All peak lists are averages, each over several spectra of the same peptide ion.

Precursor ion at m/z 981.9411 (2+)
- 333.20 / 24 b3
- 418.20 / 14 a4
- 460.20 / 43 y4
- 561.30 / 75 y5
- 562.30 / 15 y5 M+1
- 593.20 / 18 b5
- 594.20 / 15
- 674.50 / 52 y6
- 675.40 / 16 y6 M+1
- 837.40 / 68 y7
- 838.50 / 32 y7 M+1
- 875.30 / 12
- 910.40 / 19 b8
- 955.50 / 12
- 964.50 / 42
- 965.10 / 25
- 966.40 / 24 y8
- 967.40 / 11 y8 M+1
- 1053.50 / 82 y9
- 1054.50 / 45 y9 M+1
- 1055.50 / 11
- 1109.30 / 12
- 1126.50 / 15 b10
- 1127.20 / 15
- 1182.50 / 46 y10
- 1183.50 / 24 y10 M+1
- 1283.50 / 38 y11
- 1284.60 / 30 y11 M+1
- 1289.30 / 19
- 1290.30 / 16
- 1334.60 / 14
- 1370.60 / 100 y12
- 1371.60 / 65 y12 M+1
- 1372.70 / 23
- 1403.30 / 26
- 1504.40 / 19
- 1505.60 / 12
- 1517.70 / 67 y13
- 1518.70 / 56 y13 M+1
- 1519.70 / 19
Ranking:
1) C(+57.02)GDIFSTESEYLTGLDR: secure, 99%
PTMs: carbamidomethylation on C1
Chemical formula: C83H127N21O32S
Theoretical neutral mass: 1961.8677 Da
Intensity explained: 77%
Protein match: PEP-dependent dihydroxyacetone kinase, ADP-binding subunit DhaL (dhaL, P76014)
Organism: Escherichia coli
Order taken from the database: C1-D3, G14-R17

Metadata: Species sampled: Escherichia coli. Frag. method: CID. Fragment m/z values are accurate only to about 0.5.